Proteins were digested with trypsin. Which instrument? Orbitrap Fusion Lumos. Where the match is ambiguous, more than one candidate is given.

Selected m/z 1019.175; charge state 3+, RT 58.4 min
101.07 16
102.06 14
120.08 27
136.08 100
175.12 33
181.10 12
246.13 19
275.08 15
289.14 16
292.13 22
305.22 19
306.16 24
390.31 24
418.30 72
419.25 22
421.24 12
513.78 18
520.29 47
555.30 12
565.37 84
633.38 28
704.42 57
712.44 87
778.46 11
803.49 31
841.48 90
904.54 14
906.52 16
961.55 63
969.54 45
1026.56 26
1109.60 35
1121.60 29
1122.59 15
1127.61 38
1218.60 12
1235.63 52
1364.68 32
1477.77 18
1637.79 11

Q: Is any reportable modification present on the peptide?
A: Yes. Present: a TMTpro tag on the N-terminus, carbamidomethylation on C10 and carbamidomethylation on C14.

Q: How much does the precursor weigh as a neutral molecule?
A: Subtract 1.00728 from the m/z and multiply the result by 3: 3054.503 Da.

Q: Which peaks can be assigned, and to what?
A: 175.12 y1+ +R | 306.16 y2+ +M | 419.25 y3+ +I | 520.29 y4+ +T | 633.38 y5+ +L | 704.42 y6+ +A | 803.49 y7+ +V | 904.54 y8+ +T | 961.55 y9+ +G | 1121.60 y10+ +C[+57.0215] | 1235.63 y11+ +N | 1364.68 y12+ +E | 1477.77 y13+ +L | 1637.79 y14+ +C[+57.0215] | 418.30 b1+ +[+304.2071]-I | 565.37 b2+ +F | 712.44 b3+ +F | 841.48 b4+ +E | 969.54 b5+ +Q | 1026.56 b6+ +G | 1127.61 b7+ +T | 289.14 y2-NH3+ | 1218.60 y11-NH3+ | 1109.60 b7-H2O+ | 390.31 a1+ | 275.08 NC[+57.0215] internal | 292.13 YQ internal | 101.07 Imm-Q | 102.06 Imm-E | 120.08 Imm-F | 136.08 Imm-Y | 305.22 intact tag

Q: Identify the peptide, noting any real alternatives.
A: [+304.2071]-IFFEQGTYQC[+57.0215]LENC[+57.0215]GTVALTIMR
Reliability: 99%

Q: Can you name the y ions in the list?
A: y1, y2, y3, y4, y5, y6, y7, y8, y9, y10, y11, y12, y13 and y14.

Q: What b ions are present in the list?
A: b1, b2, b3, b4, b5, b6 and b7.